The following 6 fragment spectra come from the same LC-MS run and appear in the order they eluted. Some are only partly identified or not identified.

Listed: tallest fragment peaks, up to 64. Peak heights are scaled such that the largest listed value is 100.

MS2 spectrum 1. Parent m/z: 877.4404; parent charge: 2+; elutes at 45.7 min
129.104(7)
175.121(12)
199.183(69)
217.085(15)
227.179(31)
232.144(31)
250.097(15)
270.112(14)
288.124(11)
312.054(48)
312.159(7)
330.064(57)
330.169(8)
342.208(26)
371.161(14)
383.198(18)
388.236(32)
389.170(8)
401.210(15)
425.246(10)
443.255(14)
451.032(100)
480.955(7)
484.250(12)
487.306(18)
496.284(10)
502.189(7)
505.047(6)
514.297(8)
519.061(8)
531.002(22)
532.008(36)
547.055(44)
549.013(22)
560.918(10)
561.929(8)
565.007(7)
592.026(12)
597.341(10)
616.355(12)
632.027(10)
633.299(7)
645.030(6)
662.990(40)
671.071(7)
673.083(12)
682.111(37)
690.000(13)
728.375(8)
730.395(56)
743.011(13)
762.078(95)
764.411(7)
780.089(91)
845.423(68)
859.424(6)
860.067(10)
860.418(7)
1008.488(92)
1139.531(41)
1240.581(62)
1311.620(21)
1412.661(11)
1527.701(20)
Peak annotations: 175.121 [y1+], 199.183 [a2+], 217.085 [internal DT], 227.179 [b2+], 232.144 [y2+], 270.112 [internal DTA-H2O], 288.124 [internal DTA], 312.159 [internal IDT-H2O], 330.169 [internal IDT], 342.208 [b3+], 388.236 [y4+], 389.170 [internal DTAT], 401.210 [internal IDTA], 425.246 [b4-H2O+], 443.255 [b4+], 487.306 [y5+], 496.284 [b5-H2O+], 514.297 [b5+], 616.355 [y6+], 728.375 [b7-H2O+], 730.395 [y7+], 845.423 [y8+], 1008.488 [y9+], 1139.531 [y10+], 1240.581 [y11+], 1311.620 [y12+], 1412.661 [y13+], 1527.701 [y14+]
Interpretation: LIDTATMYN(deam)NEVGVGR
How sure: confident, 98%

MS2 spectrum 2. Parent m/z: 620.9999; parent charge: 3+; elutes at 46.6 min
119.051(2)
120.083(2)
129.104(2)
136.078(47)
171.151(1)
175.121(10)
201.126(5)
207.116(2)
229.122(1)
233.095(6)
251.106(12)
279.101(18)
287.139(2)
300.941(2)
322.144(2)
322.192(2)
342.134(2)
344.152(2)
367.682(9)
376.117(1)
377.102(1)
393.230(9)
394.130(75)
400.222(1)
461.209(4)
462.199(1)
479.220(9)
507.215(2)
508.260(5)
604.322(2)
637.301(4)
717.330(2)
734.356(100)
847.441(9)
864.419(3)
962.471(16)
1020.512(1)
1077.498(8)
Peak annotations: 864.419 [y7+], 1020.512 [y9+]
Interpretation: KVADQLNAGVDSSWLEK via the M+1 peak
How sure: tentative, 60%

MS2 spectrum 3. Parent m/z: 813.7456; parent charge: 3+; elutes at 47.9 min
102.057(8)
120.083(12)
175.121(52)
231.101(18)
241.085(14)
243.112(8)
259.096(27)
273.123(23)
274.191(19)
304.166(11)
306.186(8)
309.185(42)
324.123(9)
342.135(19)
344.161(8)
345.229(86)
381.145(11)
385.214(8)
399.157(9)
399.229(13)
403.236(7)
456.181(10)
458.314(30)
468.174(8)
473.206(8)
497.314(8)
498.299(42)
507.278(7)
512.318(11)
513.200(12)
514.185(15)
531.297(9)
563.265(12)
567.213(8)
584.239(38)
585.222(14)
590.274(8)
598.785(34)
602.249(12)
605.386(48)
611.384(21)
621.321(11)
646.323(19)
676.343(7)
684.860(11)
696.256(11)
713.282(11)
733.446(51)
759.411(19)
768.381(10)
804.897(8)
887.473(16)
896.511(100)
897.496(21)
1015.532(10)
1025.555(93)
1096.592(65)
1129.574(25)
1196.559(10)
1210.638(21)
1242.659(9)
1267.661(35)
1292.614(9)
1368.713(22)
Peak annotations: 102.057 [immonium E], 120.083 [immonium F], 175.121 [y1+], 304.166 [y2+], 403.236 [y3+], 507.278 [b4+], 531.297 [y4+], 563.265 [b9++], 590.274 [b10-NH3++], 598.785 [b10++], 621.321 [b5+], 646.323 [y5+], 759.411 [y6+], 887.473 [y7+], 1015.532 [y8+], 1129.574 [y9+], 1196.559 [b10+], 1242.659 [y10+], 1292.614 [b11-NH3+]
Interpretation: HQQLNFENNALNQQLDQVER via the M+1 peak
How sure: confident, 99%

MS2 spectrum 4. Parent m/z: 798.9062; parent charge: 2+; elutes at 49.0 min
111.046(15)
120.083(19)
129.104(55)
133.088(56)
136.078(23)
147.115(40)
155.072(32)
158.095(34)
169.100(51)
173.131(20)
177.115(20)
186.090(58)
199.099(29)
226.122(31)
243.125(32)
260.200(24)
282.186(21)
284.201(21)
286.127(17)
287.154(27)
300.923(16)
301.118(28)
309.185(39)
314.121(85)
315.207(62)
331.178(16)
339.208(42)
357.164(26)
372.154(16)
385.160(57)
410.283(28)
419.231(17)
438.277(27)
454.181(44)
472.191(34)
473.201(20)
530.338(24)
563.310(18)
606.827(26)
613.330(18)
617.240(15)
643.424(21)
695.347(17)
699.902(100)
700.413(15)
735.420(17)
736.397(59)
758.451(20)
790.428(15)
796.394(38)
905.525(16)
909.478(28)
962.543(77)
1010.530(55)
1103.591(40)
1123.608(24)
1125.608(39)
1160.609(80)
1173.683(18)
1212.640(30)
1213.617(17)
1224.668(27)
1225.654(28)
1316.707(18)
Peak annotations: 120.083 [immonium F], 129.104 [y1-H2O+], 147.115 [y1+], 158.095 [a2+], 186.090 [b2+], 301.118 [b3+], 372.154 [b4+], 419.231 [y4+], 473.201 [b5+], 695.347 [y6+], 796.394 [y7+], 909.478 [y8+], 1010.530 [y9+], 1123.608 [y10+], 1224.668 [y11+]
Interpretation: NADATLTITFENGTK via the M+1 peak
How sure: fairly confident, 90%

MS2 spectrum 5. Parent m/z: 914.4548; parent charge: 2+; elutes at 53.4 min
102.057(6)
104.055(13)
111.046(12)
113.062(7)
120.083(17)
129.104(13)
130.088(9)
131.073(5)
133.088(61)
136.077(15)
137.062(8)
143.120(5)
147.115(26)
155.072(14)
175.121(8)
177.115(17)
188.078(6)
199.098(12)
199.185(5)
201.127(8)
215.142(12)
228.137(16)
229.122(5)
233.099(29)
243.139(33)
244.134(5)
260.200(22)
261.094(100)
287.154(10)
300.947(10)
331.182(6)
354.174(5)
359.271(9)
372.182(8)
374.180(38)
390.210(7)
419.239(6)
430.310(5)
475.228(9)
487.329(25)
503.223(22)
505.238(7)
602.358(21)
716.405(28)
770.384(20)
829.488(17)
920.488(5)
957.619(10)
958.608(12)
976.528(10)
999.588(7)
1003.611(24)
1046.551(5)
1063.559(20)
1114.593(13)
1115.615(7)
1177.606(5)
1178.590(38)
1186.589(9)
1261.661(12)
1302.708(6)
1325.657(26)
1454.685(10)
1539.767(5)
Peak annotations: 102.057 [immonium E], 104.055 [immonium M], 120.083 [immonium F], 129.104 [y1-H2O+], 130.088 [y1-NH3+], 147.115 [y1+], 215.142 [internal EL-CO], 228.137 [internal IN], 233.099 [a2+], 243.139 [internal EL], 260.200 [y2+], 261.094 [b2+], 359.271 [y3+], 372.182 [internal ELE], 374.180 [b3+], 390.210 [internal LEF], 430.310 [y4+], 475.228 [a4+], 487.329 [y5+], 503.223 [b4+], 505.238 [internal LEFD], 602.358 [y6+], 716.405 [y7+], 829.488 [y8+], 976.528 [y9+], 1063.559 [y10+], 1114.593 [y11-CH4SO+], 1178.590 [y11+], 1261.661 [y12-CH4SO+], 1325.657 [y12+]
Interpretation: MELEFDSM(ox)INN(deam)GAVIK
How sure: fairly confident, 90%

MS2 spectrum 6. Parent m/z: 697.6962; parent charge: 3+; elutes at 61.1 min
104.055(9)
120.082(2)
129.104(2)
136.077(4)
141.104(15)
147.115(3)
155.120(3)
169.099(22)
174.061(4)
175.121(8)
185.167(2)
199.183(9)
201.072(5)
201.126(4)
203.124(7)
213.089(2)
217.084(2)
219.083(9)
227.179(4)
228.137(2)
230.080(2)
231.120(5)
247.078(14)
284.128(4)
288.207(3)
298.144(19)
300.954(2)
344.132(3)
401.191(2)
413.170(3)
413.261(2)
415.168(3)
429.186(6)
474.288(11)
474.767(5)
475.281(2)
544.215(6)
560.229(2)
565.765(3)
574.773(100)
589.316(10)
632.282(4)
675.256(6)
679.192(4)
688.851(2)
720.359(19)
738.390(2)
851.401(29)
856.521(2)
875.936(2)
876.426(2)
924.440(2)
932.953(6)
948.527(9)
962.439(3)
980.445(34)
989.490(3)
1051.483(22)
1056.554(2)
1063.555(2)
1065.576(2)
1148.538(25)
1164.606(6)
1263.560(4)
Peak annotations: 129.104 [y1-H2O+], 136.077 [immonium Y], 147.115 [y1+], 199.183 [a2+], 227.179 [b2+], 851.401 [b7+], 875.936 [y14++], 924.440 [y15-NH3++], 932.953 [y15++], 989.490 [y16++], 1056.554 [y8+]
Interpretation: ILNN(deam)EEHALENYLNYLK
How sure: tentative, 45%
Lower-ranked matches: ILN(deam)NEEHALENYLNYLK (doubtful, 10%)
The fragments leave the site open.

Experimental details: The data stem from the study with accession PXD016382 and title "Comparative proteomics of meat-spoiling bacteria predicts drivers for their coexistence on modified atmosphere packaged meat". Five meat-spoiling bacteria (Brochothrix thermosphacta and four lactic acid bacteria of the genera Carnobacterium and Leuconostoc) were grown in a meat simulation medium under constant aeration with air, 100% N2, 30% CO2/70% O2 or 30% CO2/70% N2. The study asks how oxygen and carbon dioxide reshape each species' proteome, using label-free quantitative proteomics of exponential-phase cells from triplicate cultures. Protease: trypsin. Mass spectrometer Q Exactive HF-X, fragmentation HCD.